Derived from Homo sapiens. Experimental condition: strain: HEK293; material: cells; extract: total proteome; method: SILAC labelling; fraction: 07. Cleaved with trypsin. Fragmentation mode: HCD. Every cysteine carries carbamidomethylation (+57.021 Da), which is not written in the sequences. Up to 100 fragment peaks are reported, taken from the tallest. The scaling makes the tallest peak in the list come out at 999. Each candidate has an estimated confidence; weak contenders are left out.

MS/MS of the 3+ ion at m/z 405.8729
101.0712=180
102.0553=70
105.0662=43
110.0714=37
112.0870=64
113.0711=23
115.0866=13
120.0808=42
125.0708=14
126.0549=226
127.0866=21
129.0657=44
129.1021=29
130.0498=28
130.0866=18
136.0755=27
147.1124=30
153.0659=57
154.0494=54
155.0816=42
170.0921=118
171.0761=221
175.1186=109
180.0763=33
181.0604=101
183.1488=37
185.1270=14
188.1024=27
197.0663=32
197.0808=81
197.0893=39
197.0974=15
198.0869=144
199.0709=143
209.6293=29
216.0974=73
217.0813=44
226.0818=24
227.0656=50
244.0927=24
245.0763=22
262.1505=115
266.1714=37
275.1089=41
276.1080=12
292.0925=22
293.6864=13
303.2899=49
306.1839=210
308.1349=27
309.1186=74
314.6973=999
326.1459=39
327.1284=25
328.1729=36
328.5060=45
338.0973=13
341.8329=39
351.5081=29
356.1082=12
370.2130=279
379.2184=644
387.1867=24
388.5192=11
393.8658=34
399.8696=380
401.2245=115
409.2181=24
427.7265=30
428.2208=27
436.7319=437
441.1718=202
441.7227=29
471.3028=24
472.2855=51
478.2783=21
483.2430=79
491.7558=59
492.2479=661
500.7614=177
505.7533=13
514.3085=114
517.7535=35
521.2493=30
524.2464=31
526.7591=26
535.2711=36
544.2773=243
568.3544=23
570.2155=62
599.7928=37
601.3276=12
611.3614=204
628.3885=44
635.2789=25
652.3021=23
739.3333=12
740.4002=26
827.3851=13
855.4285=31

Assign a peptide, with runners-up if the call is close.
1. QSQDEPLRSR [99%]

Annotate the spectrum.
a1+ = 101.0712, E immonium = 102.0553, R-NH3 immonium = 112.0870, y1+ = 175.1186, a2+ = 188.1024, b2-H2O+ = 198.0869, b2-NH3+ = 199.0709, y3++ = 209.6293, b2+ = 216.0974, internal-DE-CO = 217.0813, internal-DE-H2O = 227.0656, internal-QD = 244.0927, internal-DE = 245.0763, y2+ = 262.1505, y4++ = 266.1714, y5-NH3++ = 306.1839, y5++ = 314.6973, b3-H2O+ = 326.1459, b3-NH3+ = 327.1284, y6-H2O++ = 370.2130, y6++ = 379.2184, prec-H2O+++ = 399.8696, y3-NH3+ = 401.2245, y7-H2O++ = 427.7265, y7-NH3++ = 428.2208, y7++ = 436.7319, b4-H2O+ = 441.1718, y8-H2O++ = 491.7558, y8-NH3++ = 492.2479, y8++ = 500.7614, y4-NH3+ = 514.3085, b9++ = 521.2493, y9-H2O++ = 535.2711, y9++ = 544.2773, b5-H2O+ = 570.2155, y5-NH3+ = 611.3614, y5+ = 628.3885, y6-NH3+ = 740.4002, y7-NH3+ = 855.4285

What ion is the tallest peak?
The annotation at m/z 314.6973 is y5++, which stands for the last 5 residues (PLRSR), charge 2+.